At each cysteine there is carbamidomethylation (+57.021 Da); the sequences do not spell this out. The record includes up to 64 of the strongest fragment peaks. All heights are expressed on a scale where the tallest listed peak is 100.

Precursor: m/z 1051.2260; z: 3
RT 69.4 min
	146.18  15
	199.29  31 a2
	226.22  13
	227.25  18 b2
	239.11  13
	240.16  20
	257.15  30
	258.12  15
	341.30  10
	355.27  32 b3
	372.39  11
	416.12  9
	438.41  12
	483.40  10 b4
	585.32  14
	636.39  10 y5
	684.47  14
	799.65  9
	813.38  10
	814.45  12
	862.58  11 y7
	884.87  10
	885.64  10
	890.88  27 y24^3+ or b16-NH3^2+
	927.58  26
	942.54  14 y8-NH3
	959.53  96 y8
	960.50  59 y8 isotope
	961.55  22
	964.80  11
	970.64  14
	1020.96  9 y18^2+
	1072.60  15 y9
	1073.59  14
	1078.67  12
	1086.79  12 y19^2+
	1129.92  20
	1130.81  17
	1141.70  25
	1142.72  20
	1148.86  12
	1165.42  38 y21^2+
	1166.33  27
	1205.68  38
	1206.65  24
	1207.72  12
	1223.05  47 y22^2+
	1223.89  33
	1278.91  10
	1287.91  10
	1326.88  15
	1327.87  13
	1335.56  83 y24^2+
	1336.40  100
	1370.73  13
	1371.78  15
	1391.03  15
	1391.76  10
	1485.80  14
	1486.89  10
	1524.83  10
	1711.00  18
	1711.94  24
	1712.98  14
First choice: LIQQPQNASMFVN[Deamidated]RPALGILPPENFVEK, doubtful

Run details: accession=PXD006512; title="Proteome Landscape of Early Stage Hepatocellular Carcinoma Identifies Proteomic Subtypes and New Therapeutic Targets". The sample was prepared from Homo sapiens. The peptides result from digestion with trypsin. These are HCD spectra acquired on Orbitrap Fusion. Fragments were measured at unit resolution, so match them within 0.5 m/z.